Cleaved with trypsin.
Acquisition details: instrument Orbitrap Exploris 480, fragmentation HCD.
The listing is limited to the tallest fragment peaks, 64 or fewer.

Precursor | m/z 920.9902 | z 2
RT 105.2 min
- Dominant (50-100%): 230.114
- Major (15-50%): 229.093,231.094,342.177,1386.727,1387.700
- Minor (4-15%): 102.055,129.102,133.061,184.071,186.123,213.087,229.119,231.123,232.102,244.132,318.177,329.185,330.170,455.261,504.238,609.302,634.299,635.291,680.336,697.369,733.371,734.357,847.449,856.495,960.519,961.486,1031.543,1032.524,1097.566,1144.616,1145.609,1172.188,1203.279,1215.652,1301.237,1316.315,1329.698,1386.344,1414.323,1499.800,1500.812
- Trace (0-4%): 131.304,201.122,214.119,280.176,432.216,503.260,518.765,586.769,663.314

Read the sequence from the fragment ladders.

Precursor neutral mass is 1839.966 Da (m/z 920.9902, charge state 2+).

y ions: C-terminus first, starting mass water plus a proton (19.018):
y? 318.177: +299.159 = perhaps L/I + W (order unknown)
y? 432.216: +114.039 = N
y? 503.260: +71.044 = A
y? 634.299: +131.039 = M
y? 733.371: +99.072 = V
y? 1031.543: +298.172 = an unread stretch
y? 1144.616: +113.073 = L/I
y? 1215.652: +71.036 = A
y? 1329.698: +114.046 = N
y? 1386.727: +57.029 = G
y? 1499.800: +113.073 = L/I
Remaining mass between the last y ion and MH+: 341.17 = an unread stretch

b ladder (N-terminus first), start = proton (1.007):
b2 229.093: +228.086 = perhaps M + P, or N + N (order unknown)
b3 342.177: +113.084 = L/I
b4 455.261: +113.084 = L/I
b? 697.369: +242.108 = perhaps E + L/I, or N + Q (order unknown)

So far the sequence reads <gap 228.086>LLGNAL<gap 298.172>VMAN<gap 299.159>, with masses in place of the unread parts. Mass does not tell L from I, so L stands for either.

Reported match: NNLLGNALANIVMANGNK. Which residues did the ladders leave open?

228.086: NN, 228.086 by calculation
298.172: ANI, 298.164 by calculation
299.159: GNK, 299.159 by calculation
Peptide mass: 1839.963 Da (calculated).

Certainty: near certain
Annotation:
129.102,y1-H2O
229.093,b2
244.132,y2-NH3
318.177,y3
342.177,b3
432.216,y4
455.261,b4
503.260,y5
609.302,b6-NH3
634.299,y6
680.336,b7-NH3
697.369,b7
733.371,y7
1031.543,y10
1144.616,y11
1215.652,y12
1329.698,y13
1386.727,y14
1499.800,y15
1500.812,y15 13C